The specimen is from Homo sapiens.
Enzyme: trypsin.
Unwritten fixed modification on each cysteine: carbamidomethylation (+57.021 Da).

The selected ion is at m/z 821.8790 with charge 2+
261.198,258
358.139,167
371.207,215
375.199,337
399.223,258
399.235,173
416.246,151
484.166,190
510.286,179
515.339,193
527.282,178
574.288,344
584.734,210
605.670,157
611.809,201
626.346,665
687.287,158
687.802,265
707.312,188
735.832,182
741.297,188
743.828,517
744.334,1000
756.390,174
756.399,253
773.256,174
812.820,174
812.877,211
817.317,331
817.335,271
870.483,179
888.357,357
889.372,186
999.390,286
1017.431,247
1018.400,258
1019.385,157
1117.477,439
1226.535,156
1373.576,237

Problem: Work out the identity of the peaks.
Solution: 375.20 y3 | 574.29 y5 | 817.32 y6 | 888.36 y7 | 1373.58 y11 | 687.29 y11^2+ | 743.83 y12^2+ | 399.22 b4 | 527.28 b5 | 626.35 b6 | 999.39 y8-H2O | 1226.54 y10-H2O | 812.88 p-H2O^2+

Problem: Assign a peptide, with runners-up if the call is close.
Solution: GVLEQVEAY[Phospho]QAEAR
Confidence: 99%

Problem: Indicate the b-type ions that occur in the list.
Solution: b4, b5 and b6.

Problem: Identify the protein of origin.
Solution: Lysine-specific demethylase 5C (KDM5C, P41229), residues 875 to 888.